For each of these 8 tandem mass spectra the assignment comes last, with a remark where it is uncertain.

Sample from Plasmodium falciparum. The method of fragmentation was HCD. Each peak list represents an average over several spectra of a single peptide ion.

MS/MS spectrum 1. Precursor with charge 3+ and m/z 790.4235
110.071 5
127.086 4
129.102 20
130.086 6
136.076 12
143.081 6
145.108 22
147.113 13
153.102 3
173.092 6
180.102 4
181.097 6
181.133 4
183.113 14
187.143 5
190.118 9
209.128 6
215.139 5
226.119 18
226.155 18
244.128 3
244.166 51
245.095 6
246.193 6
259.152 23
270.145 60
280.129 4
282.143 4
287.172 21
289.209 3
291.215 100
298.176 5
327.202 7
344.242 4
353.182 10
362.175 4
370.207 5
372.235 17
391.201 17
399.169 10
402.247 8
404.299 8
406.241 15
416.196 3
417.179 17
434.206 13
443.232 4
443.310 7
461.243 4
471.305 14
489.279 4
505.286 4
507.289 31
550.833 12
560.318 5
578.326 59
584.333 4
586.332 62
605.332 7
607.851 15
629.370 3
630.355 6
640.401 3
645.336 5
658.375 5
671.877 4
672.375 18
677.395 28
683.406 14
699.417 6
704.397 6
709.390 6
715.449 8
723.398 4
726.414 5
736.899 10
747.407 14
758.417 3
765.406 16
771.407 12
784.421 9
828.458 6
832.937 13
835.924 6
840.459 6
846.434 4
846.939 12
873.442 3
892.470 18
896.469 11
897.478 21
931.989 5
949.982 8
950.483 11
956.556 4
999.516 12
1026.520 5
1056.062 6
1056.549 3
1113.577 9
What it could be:
  [iTRAQ4plex]-NIVDLEK[iTRAQ4plex]NEEGYVATDK[iTRAQ4plex] [99%]
Chemical formula: C95[13C]9H169N24[15N]3O35
Stretches of unproven order: none
Marked peaks:
immonium Y 136.076
tag ion 145.108
internal AT 173.092
b1 259.152
y1 291.215
a2 344.242
b2 372.235
internal GYVA 391.201
internal EK[iTRAQ4plex] 402.247
y2 406.241
a3 443.310
b3 471.305
y3-18 489.279
y3 507.289
b7^2 550.833
y4-18 560.318
y4 578.326
b4 586.332
b8^2 607.851
internal LEK[iTRAQ4plex]N 629.370
internal DLEK[iTRAQ4plex] 630.355
internal EK[iTRAQ4plex]NE 645.336
b9^2 672.375
y5 677.395
b5 699.417
b10^2 736.899
b11^2 765.406
y11^2 771.407
p-18^3 784.421
b6 828.458
y12^2 835.924
y6 840.459
b12^2 846.939
y13^2 892.470
b13^2 896.469
y7 897.478
b14^2 931.989
y14^2 949.982
y14^2 iso1 950.483
y15^2 999.516
y8 1026.520
y16^2 1056.062
y16^2 iso1 1056.549

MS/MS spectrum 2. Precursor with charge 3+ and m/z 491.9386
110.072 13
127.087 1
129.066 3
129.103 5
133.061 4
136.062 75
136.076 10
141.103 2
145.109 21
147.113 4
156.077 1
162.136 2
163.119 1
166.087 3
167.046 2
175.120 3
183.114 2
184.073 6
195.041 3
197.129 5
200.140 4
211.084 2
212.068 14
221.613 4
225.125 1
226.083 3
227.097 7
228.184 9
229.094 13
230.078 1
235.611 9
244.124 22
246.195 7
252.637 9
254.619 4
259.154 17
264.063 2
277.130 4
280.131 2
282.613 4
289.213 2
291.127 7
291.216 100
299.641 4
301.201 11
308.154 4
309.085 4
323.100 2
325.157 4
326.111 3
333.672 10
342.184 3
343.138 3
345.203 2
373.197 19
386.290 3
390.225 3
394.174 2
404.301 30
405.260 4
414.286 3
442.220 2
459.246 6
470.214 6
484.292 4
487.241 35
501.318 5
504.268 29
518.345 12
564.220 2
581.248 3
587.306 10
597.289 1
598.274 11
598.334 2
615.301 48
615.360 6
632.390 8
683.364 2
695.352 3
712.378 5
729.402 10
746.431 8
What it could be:
  [iTRAQ4plex]-NNNQLNNNIK[iTRAQ4plex] [99%]
Chemical formula: C55[13C]6H104N20[15N]2O20
Stretches of unproven order: none
Marked peaks:
tag ion 145.109
internal NN 229.094
b1 259.154
y1 291.216
internal LNN 342.184
internal NNN 343.138
a2 345.203
b2 373.197
y2-18 386.290
y2 404.301
a3 459.246
b3-17 470.214
b3 487.241
y3-17 501.318
y3 518.345
a4 587.306
b4-18 597.289
b4-17 598.274
b4 615.301
y4-17 615.360
y4 632.390
y5-17 729.402
y5 746.431

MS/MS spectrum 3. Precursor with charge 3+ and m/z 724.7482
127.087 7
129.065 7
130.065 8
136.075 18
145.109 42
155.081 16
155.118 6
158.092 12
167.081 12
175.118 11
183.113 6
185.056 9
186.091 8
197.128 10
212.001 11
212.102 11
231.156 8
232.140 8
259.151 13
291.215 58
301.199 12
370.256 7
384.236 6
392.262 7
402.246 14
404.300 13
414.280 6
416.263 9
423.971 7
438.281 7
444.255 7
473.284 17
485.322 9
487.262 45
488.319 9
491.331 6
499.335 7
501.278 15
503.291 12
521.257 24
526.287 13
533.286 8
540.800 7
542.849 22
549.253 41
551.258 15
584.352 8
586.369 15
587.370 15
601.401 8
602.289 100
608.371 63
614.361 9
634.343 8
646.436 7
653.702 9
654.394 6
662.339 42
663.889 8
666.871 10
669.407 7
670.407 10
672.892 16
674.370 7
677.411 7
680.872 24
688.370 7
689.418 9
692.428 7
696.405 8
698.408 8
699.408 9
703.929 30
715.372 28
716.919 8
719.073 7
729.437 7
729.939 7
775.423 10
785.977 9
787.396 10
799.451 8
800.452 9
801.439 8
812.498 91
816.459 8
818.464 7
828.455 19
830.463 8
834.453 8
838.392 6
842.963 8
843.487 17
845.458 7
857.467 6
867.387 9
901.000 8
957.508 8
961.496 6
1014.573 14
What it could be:
  [iTRAQ4plex]-NIDDILEMK[iTRAQ4plex]PNILLSR [99%]
Chemical formula: C90[13C]6H166N24[15N]2O28S
Stretches of unproven order: P10-N11, L13-S15
Marked peaks:
tag ion 145.109
y1-17 158.092
y1 175.118
a1 231.156
b1 259.151
b3 487.262
y4 488.319
internal EMK[iTRAQ4plex] 533.286
y8^2 542.849
y5 601.401
b4 602.289
y9^2 608.371
y10-18^2 663.889
y10^2 672.892
b9^2 680.872
b5 715.372
p-17^3 719.073
y11^2 729.437
y11^2 iso1 729.939
y12^2 785.977
a6 800.452
y7 812.498
b6 828.455
b12-17^2 834.453
b12^2 842.963
y13^2 843.487
y14^2 901.000
b7 957.508

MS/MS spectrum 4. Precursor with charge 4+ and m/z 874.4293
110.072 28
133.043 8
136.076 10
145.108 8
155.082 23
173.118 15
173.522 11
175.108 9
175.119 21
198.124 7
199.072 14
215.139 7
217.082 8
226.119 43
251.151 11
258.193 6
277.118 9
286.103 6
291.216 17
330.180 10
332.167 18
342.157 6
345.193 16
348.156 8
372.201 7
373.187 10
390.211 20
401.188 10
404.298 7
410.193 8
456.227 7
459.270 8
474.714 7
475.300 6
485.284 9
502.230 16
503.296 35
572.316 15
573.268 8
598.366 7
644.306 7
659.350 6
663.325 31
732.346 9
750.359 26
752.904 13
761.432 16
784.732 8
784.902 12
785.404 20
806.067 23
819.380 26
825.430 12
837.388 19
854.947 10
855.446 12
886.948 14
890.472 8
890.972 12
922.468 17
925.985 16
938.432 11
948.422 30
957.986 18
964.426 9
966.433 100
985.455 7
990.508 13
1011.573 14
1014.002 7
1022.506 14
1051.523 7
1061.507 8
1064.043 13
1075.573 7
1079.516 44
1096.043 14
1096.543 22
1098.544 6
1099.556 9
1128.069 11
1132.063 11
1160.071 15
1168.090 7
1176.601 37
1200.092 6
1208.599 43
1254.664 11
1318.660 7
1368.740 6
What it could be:
  [iTRAQ4plex]-SGTIC[Carbamidomethyl]SSELPGAFEAAGFHLNEHLYNM[Oxidation]IIR [99%]
Chemical formula: C151[13C]3H236N41[15N]O47S2
Stretches of unproven order: S1-T3, G11-A12, G17-F18, H19-L20, N21-E22, H23-L24, Y25-I29
Marked peaks:
immonium H 110.072
immonium C(cam) 133.043
immonium Y 136.076
tag ion 145.108
internal PG 155.082
y1 175.119
internal SE-18 199.072
internal TI 215.139
internal SE 217.082
internal PGA 226.119
internal HL 251.151
internal FE 277.118
internal GFH 342.157
internal AFE 348.156
b3-18 372.201
internal PGAF 373.187
b3 390.211
a4 475.300
b4-18 485.284
internal PGAFE 502.230
b4 503.296
internal PGAFEA 573.268
y5-64 598.366
b5 663.325
b6-18 732.346
b6 750.359
y12-64^2 752.904
y6-64 761.432
y12^2 784.902
y12^2 iso1 785.404
y21^3 806.067
b7-18 819.380
y6 825.430
b7 837.388
y14-64^2 854.947
y14-64^2 iso1 855.446
y14^2 886.948
y15-64^2 890.472
y15-64^2 iso1 890.972
y15^2 922.468
y16-64^2 925.985
a8 938.432
b8-18 948.422
y16^2 957.986
b8 966.433
y17-64^2 990.508
y8-64 1011.573
y17-17^2 1014.002
y17^2 1022.506
a9 1051.523
b9-18 1061.507
y18-64^2 1064.043
y8 1075.573
b9 1079.516
y18^2 1096.043
y18^2 iso1 1096.543
y20-64^2 1128.069
y20^2 1160.071
y21-64^2 1176.601
y21-17^2 1200.092
y21^2 1208.599
y10-64 1254.664
y10 1318.660

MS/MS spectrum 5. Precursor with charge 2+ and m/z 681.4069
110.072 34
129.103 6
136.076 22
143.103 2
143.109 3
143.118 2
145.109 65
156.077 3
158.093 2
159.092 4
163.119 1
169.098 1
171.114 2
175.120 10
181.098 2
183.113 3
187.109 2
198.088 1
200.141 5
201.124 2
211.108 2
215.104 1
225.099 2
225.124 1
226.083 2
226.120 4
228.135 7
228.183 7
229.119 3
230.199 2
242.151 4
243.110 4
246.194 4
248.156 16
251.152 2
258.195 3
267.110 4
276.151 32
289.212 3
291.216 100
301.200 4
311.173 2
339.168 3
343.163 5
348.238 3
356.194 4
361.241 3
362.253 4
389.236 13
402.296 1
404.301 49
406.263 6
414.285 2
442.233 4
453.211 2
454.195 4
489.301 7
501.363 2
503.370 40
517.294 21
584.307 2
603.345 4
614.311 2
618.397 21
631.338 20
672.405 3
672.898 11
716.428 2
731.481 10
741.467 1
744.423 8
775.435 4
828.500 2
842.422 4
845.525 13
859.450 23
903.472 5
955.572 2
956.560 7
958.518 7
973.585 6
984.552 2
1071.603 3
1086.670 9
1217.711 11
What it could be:
  [iTRAQ4plex]-MLQNLDVIK[iTRAQ4plex] [99%]
Chemical formula: C55[13C]6H108N14[15N]2O16S
Stretches of unproven order: none
Marked peaks:
tag ion 145.109
internal DV-28 187.109
internal NL-28 200.141
internal LD-28 201.124
internal DV 215.104
internal NL 228.135
internal LD 229.119
internal LQ 242.151
internal QN 243.110
a1 248.156
b1 276.151
y1 291.216
internal NLD 343.163
internal LQN 356.194
a2 361.241
b2 389.236
y2 404.301
internal NLDV 442.233
a3 489.301
y3 503.370
b3 517.294
a4 603.345
b4-17 614.311
y4 618.397
b4 631.338
p-18^2 672.405
p-17^2 672.898
a5 716.428
y5 731.481
b5 744.423
y6-17 828.500
b6-17 842.422
y6 845.525
b6 859.450
y7-18 955.572
y7-17 956.560
b7 958.518
y7 973.585
b8 1071.603
y8 1086.670

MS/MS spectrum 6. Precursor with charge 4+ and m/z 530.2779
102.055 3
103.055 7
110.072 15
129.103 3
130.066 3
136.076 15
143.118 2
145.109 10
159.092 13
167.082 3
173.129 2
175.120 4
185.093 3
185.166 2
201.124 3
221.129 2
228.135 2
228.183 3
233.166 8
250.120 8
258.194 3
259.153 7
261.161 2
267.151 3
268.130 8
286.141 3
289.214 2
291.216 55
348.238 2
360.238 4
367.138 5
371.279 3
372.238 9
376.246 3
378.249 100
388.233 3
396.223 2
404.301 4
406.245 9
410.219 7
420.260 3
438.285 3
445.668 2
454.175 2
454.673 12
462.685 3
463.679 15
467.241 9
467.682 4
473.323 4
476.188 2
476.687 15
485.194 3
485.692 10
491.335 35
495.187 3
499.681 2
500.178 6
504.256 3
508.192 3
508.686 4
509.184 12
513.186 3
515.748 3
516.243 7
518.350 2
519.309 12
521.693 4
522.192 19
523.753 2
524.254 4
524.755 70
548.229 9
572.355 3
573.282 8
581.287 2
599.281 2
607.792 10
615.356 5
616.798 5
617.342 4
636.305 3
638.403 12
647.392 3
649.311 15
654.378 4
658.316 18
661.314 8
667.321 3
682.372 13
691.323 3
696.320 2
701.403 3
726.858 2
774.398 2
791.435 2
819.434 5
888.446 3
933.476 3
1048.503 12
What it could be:
  [iTRAQ4plex]-NIFYHNDPSTFFLSK[iTRAQ4plex] [99%]
Chemical formula: C95[13C]6H144N22[15N]2O26
Stretches of unproven order: none
Marked peaks:
immonium H 110.072
immonium Y 136.076
tag ion 145.109
internal PS-18 167.082
internal LS-28 173.129
internal PS 185.093
internal LS 201.124
internal IF-28 233.166
b1 259.153
internal IF 261.161
internal PST-18 268.130
internal PST 286.141
y1 291.216
y2-18 360.238
internal HND 367.138
b2 372.238
y2 378.249
b5^2 410.219
b6^2 467.241
y3-18 473.323
y3 491.335
b7-18^2 515.748
b7-17^2 516.243
b3 519.309
b7^2 524.755
b8^2 573.282
b9-18^2 607.792
b9^2 616.798
y4 638.403
a4 654.378
b10-18^2 658.316
b10^2 667.321
b4 682.372
a5 791.435
b5 819.434
b6 933.476
b7 1048.503

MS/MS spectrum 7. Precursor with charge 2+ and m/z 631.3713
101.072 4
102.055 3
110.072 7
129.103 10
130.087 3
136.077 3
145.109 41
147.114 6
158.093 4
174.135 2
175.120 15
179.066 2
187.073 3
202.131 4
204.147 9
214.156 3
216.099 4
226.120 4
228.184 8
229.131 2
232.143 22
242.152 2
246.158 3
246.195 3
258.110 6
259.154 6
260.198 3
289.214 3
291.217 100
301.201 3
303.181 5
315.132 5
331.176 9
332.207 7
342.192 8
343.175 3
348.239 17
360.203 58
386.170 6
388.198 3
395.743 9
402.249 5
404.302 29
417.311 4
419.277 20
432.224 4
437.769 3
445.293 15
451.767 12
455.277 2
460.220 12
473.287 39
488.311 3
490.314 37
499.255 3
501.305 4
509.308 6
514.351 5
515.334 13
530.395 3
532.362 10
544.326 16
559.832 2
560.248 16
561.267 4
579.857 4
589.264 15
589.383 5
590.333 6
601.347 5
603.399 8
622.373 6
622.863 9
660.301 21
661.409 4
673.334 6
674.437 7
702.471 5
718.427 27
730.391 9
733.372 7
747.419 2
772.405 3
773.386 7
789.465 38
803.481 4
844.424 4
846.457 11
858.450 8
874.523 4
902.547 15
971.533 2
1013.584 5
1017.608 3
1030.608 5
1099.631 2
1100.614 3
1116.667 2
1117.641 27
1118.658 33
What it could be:
  [iTRAQ4plex]-SQIAGEQIK[iTRAQ4plex] [99%]
Chemical formula: C49[13C]6H96N14[15N]2O17
Stretches of unproven order: none
Marked peaks:
immonium Q 101.072
immonium E 102.055
tag ion 145.109
internal GE 187.073
a1 204.147
internal QI-28 214.156
b1 232.143
internal QI 242.152
internal EQ 258.110
y1 291.217
internal GEQ 315.132
a2 332.207
b2-18 342.192
b2-17 343.175
b2 360.203
internal AGEQ 386.170
y2 404.302
a3 445.293
b3-18 455.277
b3 473.287
y3-18 514.351
y3-17 515.334
y3 532.362
b4 544.326
b5 601.347
p-18^2 622.373
p-17^2 622.863
y4 661.409
y5 718.427
b6 730.391
y6 789.465
b7 858.450
y7 902.547
b8 971.533
y8-17 1013.584
y8 1030.608

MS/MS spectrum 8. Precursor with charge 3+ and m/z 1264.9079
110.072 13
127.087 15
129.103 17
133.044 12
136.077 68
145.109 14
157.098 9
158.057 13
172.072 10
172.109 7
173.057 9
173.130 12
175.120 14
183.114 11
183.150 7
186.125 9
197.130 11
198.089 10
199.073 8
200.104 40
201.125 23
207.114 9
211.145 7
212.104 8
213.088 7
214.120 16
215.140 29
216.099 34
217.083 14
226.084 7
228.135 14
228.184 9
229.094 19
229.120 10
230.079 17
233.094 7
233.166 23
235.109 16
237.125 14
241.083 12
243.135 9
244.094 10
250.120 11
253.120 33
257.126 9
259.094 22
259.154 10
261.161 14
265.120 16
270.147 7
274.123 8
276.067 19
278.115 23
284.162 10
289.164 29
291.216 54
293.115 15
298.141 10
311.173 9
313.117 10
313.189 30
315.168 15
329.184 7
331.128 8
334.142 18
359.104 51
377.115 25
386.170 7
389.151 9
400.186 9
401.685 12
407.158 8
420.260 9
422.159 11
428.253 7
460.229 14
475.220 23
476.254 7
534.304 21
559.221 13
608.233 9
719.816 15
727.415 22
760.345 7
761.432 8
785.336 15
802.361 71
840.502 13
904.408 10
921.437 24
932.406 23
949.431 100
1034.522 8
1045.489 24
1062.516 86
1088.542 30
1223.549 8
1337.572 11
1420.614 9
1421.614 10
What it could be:
  [iTRAQ4plex]-NSNNNNFIC[Carbamidomethyl]DTVTYSFLTNVVDNTNYEEIFS [60%]
Marked peaks:
immonium C(cam) 133.044
immonium Y 136.077
tag ion 145.109
y2-18 235.109
y2 253.120
b1 259.154
internal LTN-18 311.173
internal DNT-18 313.117
internal NVV 313.189
internal TNV 315.168
internal LTN 329.184
internal DNT 331.128
internal C[Carbamidomethyl]DT-18 359.104
internal C[Carbamidomethyl]DT 377.115
internal IC[Carbamidomethyl]D 389.151
internal NYE 407.158
internal YEE 422.159
internal LTNV 428.253
b3 460.229
internal FLTN 476.254
b6-17 785.336
b6 802.361
a7 921.437
b7-17 932.406
b7 949.431
a8 1034.522
b8-17 1045.489
b8 1062.516
b10 1337.572
b11-18 1420.614
b11-18 iso1 1421.614